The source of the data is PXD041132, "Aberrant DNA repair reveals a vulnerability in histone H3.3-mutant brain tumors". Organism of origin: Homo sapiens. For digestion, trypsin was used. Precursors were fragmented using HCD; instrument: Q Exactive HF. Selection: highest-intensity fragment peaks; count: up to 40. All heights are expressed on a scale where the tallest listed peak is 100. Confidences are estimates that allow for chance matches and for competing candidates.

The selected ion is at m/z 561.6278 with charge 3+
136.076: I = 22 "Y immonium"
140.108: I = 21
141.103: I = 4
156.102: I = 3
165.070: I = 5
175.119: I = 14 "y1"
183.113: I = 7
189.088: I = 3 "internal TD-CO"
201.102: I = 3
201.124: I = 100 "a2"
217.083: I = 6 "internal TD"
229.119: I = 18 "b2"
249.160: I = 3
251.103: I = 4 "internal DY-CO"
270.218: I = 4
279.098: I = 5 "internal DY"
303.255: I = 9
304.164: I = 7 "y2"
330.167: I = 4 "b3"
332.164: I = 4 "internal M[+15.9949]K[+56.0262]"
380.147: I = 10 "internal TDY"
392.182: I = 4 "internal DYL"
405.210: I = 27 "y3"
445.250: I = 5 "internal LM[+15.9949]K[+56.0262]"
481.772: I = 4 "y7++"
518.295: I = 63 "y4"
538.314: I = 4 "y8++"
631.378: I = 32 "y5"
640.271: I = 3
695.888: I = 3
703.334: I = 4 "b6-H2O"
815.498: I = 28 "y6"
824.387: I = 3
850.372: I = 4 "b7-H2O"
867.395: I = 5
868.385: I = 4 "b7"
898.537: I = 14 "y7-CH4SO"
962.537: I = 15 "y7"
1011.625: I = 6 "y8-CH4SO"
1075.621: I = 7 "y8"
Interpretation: DLTDYLM[+15.9949]K[+56.0262]ILTER 0.90
Formula: C74H123N17O25S; Precursor mass error: +1.1 ppm; Bonds covered: 10 of 12; Observed mass: 1681.862 Da; Residues the ladder does not order: D1-L2, D4-Y5